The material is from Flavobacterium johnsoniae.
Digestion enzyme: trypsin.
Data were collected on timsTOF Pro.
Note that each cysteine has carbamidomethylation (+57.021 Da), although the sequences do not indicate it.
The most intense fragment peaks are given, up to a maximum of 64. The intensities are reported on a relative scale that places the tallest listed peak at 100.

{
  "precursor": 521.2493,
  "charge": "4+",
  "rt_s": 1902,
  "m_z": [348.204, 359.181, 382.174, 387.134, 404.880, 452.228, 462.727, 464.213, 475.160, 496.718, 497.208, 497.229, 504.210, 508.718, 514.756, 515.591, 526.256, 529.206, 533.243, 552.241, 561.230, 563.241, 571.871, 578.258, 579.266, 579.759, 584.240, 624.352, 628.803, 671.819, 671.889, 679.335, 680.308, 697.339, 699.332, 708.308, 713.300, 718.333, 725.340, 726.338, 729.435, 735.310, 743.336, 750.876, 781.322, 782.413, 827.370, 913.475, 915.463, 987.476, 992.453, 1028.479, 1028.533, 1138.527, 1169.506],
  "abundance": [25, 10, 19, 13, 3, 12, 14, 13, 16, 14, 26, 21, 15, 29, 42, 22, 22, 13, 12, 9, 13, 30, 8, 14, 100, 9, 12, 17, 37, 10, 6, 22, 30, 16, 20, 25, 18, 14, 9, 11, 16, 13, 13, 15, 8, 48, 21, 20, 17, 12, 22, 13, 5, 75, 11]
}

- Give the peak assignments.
  624.352 is y5 | 782.413 is y7 +SA | 1028.479 is y9 +N[+0.9840]M | 579.266 is y10^2 +E | 628.803 is y11^2 +V | 679.335 is y12^2 +T | 464.213 is b4 | 578.258 is b5 +N | 725.340 is b6 +F | 1169.506 is b10 | 561.230 is b5-17 | 708.308 is b6-17 | 452.228 is int AHDK

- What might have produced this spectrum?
  #1 GKDYNFTVEN[+0.9840]MSAHDKPK | 0.85
#2 something unlisted | 0.15